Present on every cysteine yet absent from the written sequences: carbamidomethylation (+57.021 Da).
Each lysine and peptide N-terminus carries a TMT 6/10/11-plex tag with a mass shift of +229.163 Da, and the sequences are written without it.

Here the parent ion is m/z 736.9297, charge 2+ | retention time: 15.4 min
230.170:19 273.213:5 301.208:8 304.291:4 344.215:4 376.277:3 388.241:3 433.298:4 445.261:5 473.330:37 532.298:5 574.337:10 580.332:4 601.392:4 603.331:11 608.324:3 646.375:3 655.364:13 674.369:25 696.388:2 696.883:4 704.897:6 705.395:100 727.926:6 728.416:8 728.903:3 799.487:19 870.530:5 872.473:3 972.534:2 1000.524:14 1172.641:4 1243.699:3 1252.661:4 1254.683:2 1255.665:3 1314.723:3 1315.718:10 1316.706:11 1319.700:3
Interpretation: ASGSAAPTQPK (near certain, 99%)
Calculated mass: 1471.8400 Da | Precursor error: +3.3 ppm | Bonds covered: 9 of 10 | Protein match: H1.10 linker histone (H1f10, D3ZIX4) | Protein's organism: Rattus norvegicus
Annotation:
230.170 19 cleaved tag
273.213 5 a1
301.208 8 b1
304.291 4 unassigned
344.215 4 unassigned
376.277 3 y1
388.241 3 b2
433.298 4 unassigned
445.261 5 b3
473.330 37 y2
532.298 5 b4
574.337 10 unassigned
580.332 4 unassigned
601.392 4 y3
603.331 11 b5
608.324 3 unassigned
646.375 3 a6
655.364 13 unassigned
674.369 25 b6
696.388 2 unassigned
696.883 4 unassigned
704.897 6 unassigned
705.395 100 unassigned
727.926 6 p-H2O++
728.416 8 p-NH3++
728.903 3 unassigned
799.487 19 y5
870.530 5 y6
872.473 3 b8
972.534 2 a9
1000.524 14 b9
1172.641 4 y10
1243.699 3 unassigned
1252.661 4 unassigned
1254.683 2 unassigned
1255.665 3 unassigned
1314.723 3 unassigned
1315.718 10 unassigned
1316.706 11 unassigned
1319.700 3 unassigned

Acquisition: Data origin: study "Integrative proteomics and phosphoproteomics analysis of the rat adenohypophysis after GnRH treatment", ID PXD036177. The sample is from Rattus norvegicus. Sample details: material: adenohypophysis; multiplexed conditions: negative control and GnRH (gonadorelin) treated. For digestion, trypsin was used. Setup: Q Exactive HF, HCD.